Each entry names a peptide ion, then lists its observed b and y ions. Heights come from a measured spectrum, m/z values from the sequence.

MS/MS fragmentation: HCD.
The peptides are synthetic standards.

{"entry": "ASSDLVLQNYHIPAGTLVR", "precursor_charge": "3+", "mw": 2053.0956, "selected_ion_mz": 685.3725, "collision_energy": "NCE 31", "data": [[713.430, 100, "y7"], [741.415, 54, "y13^2"], [684.873, 33, "y12^2"], [790.949, 31, "y14^2"], [826.515, 20, "y8"], [963.573, 18, "y9"], [948.521, 12, "y17^2"], [361.135, 11, "b4"], [847.491, 11, "y15^2"], [620.844, 11, "y11^2"], [159.076, 11, "b2"], [175.119, 10, "y1"], [1240.680, 9, "y11"], [474.219, 9, "b5"], [357.219, 8, "y7^2"], [905.005, 7, "y16^2"], [1126.637, 6, "y10"], [573.288, 5, "b6"], [563.822, 4, "y10^2"], [482.290, 4, "y9^2"], [1368.738, 3, "y12"], [755.388, 3, "b14^2"], [616.378, 2, "y6"], [1481.822, 2, "y13"], [545.341, 2, "y5"]]}

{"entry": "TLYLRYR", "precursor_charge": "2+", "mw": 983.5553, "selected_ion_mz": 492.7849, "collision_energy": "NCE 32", "data": [[215.139, 100, "b2"], [175.119, 88, "y1"], [770.431, 73, "y5"], [442.261, 58, "y6^2"], [385.719, 56, "y5^2"], [647.388, 41, "b5"], [338.182, 36, "y2"], [378.202, 22, "b3"], [607.367, 21, "y4"], [810.451, 17, "b6"], [494.283, 13, "y3"], [304.187, 10, "y4^2"]]}

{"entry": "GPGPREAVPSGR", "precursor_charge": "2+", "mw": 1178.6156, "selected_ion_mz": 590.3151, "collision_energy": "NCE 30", "data": [[764.405, 100, "b8"], [175.119, 48, "y1"], [416.225, 37, "y4"], [155.081, 36, "b2"], [586.331, 32, "y6"], [1005.511, 31, "b11"], [594.299, 25, "b6"], [484.767, 23, "y9^2"], [948.490, 10, "b10"], [513.278, 10, "y10^2"]]}

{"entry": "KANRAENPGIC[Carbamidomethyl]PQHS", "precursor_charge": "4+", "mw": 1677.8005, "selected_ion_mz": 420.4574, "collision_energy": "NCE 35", "data": [[469.744, 100, "b9^2"], [392.707, 57, "b7^2"], [243.109, 44, "y2"], [468.220, 40, "y4"], [526.286, 16, "b10^2"], [628.251, 14, "y5"], [938.480, 13, "b9"], [784.406, 11, "b7"], [106.050, 11, "y1"], [441.233, 6, "b8^2"], [234.614, 5, "y4^2"], [314.629, 5, "y5^2"], [670.363, 4, "b6"], [371.167, 3, "y3"], [371.171, 3, "y6^2"]]}